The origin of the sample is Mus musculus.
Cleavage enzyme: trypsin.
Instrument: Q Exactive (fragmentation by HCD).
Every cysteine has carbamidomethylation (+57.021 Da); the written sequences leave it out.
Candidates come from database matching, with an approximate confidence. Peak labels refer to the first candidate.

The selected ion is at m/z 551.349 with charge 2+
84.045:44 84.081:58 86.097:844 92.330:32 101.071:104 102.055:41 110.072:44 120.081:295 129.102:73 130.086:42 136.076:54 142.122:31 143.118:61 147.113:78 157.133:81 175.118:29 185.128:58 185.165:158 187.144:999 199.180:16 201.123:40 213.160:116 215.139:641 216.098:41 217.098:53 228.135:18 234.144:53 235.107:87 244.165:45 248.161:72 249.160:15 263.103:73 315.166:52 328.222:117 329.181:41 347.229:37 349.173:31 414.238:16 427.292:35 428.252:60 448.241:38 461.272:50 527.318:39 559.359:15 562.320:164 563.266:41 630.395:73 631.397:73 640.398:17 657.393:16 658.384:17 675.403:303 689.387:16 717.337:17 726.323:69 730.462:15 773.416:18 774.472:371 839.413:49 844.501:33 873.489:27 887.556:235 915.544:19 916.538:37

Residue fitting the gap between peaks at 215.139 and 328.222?
The separation is 113.083, consistent with leucine or isoleucine (L/I) at residue mass 113.084.

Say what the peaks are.
84.081: imm(K-17)
86.097: imm(L/I)
129.102: y1-18
130.086: y1-17
147.113: y1
185.165: internal IV-28
187.144: a2
201.123: internal VT
213.160: internal IV
215.139: b2
216.098: internal TN
248.161: y2
315.166: internal TNV
328.222: b3
329.181: internal LTN
347.229: y3
427.292: b4
428.252: internal VLTN
461.272: y4
562.320: y5
657.393: y6-18
658.384: y6-17
675.403: y6
774.472: y7
887.556: y8

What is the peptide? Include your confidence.
* TLIVLTNVTK, 99%